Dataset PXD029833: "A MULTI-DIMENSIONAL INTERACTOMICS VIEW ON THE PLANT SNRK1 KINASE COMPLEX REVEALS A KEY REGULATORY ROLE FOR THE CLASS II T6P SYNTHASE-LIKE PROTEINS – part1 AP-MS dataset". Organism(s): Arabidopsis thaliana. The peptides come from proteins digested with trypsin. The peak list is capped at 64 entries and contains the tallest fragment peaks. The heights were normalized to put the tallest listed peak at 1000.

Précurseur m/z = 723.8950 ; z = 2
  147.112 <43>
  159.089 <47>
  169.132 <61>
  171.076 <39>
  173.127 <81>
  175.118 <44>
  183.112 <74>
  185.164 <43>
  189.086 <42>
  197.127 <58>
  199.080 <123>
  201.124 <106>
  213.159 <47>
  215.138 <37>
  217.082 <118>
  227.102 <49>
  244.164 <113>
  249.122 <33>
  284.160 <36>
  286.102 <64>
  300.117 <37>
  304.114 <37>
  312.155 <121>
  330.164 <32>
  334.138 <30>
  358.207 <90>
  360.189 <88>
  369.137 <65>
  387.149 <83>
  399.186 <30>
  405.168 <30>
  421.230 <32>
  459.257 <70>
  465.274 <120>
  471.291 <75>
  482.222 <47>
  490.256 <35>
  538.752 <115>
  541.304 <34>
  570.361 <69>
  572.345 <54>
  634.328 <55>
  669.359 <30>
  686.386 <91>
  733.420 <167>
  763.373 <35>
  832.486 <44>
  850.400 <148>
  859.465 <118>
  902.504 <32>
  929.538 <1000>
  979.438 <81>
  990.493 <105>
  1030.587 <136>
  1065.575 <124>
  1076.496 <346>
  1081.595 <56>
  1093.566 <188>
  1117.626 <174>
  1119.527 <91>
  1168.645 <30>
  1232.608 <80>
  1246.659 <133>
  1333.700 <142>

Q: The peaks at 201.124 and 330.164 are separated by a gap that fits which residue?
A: The gap is 129.040, which matches glutamate (E), residue mass 129.043.

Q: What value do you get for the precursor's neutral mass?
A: The m/z less the proton mass (1.00728), all multiplied by 2, is 1445.775 Da.

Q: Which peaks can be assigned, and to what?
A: y1 (147.112) | y2 (244.164) | y3 (358.207) | y4 (471.291) | y5 (570.361) | y6 (733.420) | y7 (832.486) | y8 (929.538) | y8^2 (465.274) | y9 (1030.587) | y10 (1117.626) | y11 (1246.659) | y12 (1333.700) | b2 (201.124) | b3 (330.164) | b2-18 (183.112) | b3-18 (312.155) | b4-18 (399.186) | a2 (173.127) | PV-28 internal (169.132) | ST-18 internal (171.076) | VL-28 internal (185.164) | ST internal (189.086) | PV internal (197.127) | VL internal (213.159) | SE internal (217.082) | SES-18 internal (286.102) | SES internal (304.114) | PVY internal (360.189) | PVYV internal (459.257) | PVYVL internal (572.345) | PVYVLN internal (686.386)

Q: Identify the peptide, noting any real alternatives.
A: ISESTPVYVLNPK
P(correct): 99%
Could also be: none

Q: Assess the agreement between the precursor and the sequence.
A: Error in ppm: -0.8 (calculated m/z 723.8956).

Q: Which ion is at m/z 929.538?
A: Assignment for m/z 929.538: y8, i.e. the last 8 residues (PVYVLNPK), charge 1+.

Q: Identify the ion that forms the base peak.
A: The ion y8 gives the peak at m/z 929.538; it corresponds to the last 8 residues (PVYVLNPK), charge 1+.

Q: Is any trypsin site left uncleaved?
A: It has none.